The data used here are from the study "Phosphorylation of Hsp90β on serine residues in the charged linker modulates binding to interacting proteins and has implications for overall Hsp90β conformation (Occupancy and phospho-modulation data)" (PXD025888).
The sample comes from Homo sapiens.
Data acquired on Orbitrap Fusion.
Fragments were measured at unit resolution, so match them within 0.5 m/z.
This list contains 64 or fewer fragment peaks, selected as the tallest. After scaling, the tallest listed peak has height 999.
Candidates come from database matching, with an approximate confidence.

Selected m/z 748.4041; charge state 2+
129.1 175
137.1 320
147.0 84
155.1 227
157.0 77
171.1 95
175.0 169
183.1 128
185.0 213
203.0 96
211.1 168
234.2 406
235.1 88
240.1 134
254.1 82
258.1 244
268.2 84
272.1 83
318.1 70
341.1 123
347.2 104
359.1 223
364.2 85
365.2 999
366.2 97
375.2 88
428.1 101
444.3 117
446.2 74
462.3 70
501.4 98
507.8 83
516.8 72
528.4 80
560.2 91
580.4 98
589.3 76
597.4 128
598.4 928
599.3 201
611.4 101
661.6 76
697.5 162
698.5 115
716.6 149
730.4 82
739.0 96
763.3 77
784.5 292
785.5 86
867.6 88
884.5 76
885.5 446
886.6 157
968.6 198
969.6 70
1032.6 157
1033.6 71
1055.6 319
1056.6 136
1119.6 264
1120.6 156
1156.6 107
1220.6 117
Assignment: SSTTSM[Oxidation]TSVPK[Label:13C(6)15N(2)]PLK[Label:13C(6)15N(2)]
ID confidence: very strong, 99%
Other possibilities: none
Elemental formula: C50[13C]12H110N12[15N]4O23S; Calculated mass: 1494.7934 Da; Precursor mass error: +0.1 ppm; Share of listed intensity explained: 60%; From protein: 26S proteasome non-ATPase regulatory subunit 2 (PSMD2, Q13200); Organism: Homo sapiens; Order not shown by the fragments: none
Marked peaks: y_1-H2O = 137.1; a_2 = 147.0; y_1 = 155.1; b_2-H2O = 157.0; b_2 = 175.0; b_3-H2O = 258.1; y_2 = 268.2; y_3-H2O = 347.2; b_4-H2O = 359.1; y_3 = 365.2; y_3 iso1 = 366.2; b_5-H2O = 446.2; y_4 = 501.4; y_9++ = 516.8; y_10++ = 560.2; y_5-H2O = 580.4; y_5 = 598.4; y_5 iso1 = 599.3; y_12++ = 661.6; y_6 = 697.5; y_7 = 784.5; y_7 iso1 = 785.5; y_8-H2O = 867.6; y_8 = 885.5; y_8 iso1 = 886.6; y_9 = 1032.6; y_9 iso1 = 1033.6; y_10 = 1119.6; y_10 iso1 = 1120.6; y_11 = 1220.6